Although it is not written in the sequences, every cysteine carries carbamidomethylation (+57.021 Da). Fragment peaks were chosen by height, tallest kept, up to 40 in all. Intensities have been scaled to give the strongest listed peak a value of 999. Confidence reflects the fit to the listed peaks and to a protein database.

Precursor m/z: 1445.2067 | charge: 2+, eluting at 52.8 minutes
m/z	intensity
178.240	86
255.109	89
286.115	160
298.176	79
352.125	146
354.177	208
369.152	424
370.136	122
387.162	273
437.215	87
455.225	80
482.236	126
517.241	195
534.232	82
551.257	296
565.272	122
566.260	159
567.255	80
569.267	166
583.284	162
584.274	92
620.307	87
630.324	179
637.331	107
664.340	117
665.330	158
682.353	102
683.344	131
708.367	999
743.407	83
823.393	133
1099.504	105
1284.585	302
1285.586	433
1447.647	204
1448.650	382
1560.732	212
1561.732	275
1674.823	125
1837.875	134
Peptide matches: {"NGNTITVPAGQYILYGQFEDGE[+14.0157]YGIR": 0.30}
Observed mass: 2888.399 Da
Peak assignments:
178.240	86	?
255.109	89	?
286.115	160	b3
298.176	79	int(TVP)
352.125	146	?
354.177	208	int(PAGQ)
369.152	424	b4-H2O
370.136	122	b4-NH3
387.162	273	b4
437.215	87	?
455.225	80	?
482.236	126	b5-H2O
517.241	195	int(PAGQY)
534.232	82	?
551.257	296	?
565.272	122	?
566.260	159	?
567.255	80	?
569.267	166	?
583.284	162	b6-H2O
584.274	92	?
620.307	87	?
630.324	179	int(PAGQYI)
637.331	107	?
664.340	117	?
665.330	158	?
682.353	102	b7-H2O
683.344	131	?
708.367	999	y6
743.407	83	?
823.393	133	y7
1099.504	105	y9
1284.585	302	y11
1285.586	433	y11 iso1
1447.647	204	y12
1448.650	382	?
1560.732	212	y13
1561.732	275	y13 iso1
1674.823	125	?
1837.875	134	?

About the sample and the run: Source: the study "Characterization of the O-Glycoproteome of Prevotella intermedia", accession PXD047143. Organism: Prevotella intermedia ATCC 25611 = DSM 20706. The digestion used trypsin. MS/MS on Orbitrap Fusion Lumos, fragmentation by HCD.